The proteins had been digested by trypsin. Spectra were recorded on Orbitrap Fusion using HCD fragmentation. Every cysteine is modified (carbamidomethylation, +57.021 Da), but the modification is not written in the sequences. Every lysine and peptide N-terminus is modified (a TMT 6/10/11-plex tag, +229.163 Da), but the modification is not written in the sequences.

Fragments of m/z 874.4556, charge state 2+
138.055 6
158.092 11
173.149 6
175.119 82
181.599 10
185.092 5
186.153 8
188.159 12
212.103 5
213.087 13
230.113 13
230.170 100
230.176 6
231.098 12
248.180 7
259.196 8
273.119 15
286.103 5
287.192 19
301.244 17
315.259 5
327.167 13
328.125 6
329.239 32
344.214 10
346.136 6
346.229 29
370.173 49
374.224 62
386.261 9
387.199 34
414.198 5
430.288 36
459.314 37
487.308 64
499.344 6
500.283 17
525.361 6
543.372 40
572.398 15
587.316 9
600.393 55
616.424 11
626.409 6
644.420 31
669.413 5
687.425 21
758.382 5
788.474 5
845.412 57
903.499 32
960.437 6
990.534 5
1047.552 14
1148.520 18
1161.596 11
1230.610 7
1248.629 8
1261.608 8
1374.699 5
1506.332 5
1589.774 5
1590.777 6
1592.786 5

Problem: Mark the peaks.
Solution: 230.170 tag ion, 175.119 y1, 487.308 b3, 374.224 b2, 845.412 y8, 600.393 b4, 370.173 y3-NH3, 459.314 a3, 387.199 y3, 903.499 b7, 346.229 a2, 687.425 b5, 287.192 b1, 1148.520 y11, 500.283 y4, 273.119 y2-NH3, 572.398 a4, 1047.552 b9, 213.087 internal PD, 158.092 y1-NH3, 1161.596 b10, 587.316 y5, 259.196 a1, 1248.629 b11, 1261.608 y12, 1230.610 b11-H2O, 960.437 y9, 346.136 internal SGNS, 758.382 y7, 1374.699 y13, 788.474 b6, 990.534 b8, 669.413 b5-H2O, 185.092 internal PD-CO

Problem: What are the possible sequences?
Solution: GSLISTDSGNSLPDR (99%)

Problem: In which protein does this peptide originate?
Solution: Dedicator of cytokinesis 9 (Dock9, F1LSM8), residues 1251 to 1265.

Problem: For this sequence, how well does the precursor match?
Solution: The theoretical value, m/z 874.4548, yields a relative error of +0.9 ppm.

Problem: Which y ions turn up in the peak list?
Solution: y1, y3, y4, y5, y7, y8, y9, y11, y12 and y13.

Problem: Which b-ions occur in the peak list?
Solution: b1, b2, b3, b4, b5, b6, b7, b8, b9, b10 and b11.